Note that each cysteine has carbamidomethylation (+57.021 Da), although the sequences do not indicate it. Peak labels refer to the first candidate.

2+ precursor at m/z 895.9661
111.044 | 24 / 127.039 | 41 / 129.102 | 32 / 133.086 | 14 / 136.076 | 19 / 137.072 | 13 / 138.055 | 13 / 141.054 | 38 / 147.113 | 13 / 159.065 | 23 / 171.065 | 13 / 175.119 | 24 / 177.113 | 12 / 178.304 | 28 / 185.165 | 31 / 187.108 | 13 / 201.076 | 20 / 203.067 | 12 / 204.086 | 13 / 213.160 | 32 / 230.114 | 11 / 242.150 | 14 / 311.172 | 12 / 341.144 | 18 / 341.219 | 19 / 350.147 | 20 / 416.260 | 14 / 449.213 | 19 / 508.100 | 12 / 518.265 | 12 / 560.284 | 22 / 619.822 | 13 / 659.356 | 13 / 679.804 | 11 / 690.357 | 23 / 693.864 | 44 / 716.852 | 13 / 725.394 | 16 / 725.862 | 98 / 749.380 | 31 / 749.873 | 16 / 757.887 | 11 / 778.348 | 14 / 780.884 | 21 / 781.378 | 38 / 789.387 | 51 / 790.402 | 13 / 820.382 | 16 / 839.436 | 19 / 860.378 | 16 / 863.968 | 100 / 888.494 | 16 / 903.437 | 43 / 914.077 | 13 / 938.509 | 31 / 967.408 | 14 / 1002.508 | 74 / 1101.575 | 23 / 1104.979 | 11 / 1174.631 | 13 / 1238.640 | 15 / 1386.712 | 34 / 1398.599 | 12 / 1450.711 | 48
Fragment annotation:
175.12	y1
416.26	y3
789.39	y6
903.44	y7
1101.58	y9
1238.64	y10
619.82	y10 2+
1450.71	y12
725.86	y12 2+
213.16	b2
341.22	b3
690.36	b6
888.49	b8
725.39	y6-CH4SO
839.44	y7-CH4SO
938.51	y8-CH4SO
1174.63	y10-CH4SO
1386.71	y12-CH4SO
693.86	y12-CH4SO 2+
716.85	y12-H2O 2+
780.88	y13-H2O 2+
781.38	y13-NH3 2+
185.17	a2
863.97	precursor-CH4SO 2+
311.17	VNP internal
341.14	QPD internal
350.15	PDH internal
449.21	PDHV internal
790.40	y6 M+1
Candidate sequences:
1. VIQPDHVVNPM(+15.99)EIQR (confidence 99%)
Mods: oxidation on M11
Formula: C77H127N23O24S
Calculated monoisotopic mass: 1789.9145 Da
Precursor mass error: +1.8 ppm
Share of listed intensity explained: 57%
Bonds covered: 8 of 14
Observed mass: 1789.918 Da
Stretches of unproven order: V1-I2, P4-D5, P10-E12, I13-Q14

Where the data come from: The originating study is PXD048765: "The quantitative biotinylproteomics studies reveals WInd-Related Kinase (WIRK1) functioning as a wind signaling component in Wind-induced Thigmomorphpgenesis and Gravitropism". Organism of origin: Arabidopsis thaliana. Recorded for this sample: material: aerial parts; treatment: wind 4 m/s for 5 min; genotype: MKK1-TurboID transgenic. Acquisition instrument: Orbitrap Fusion Lumos.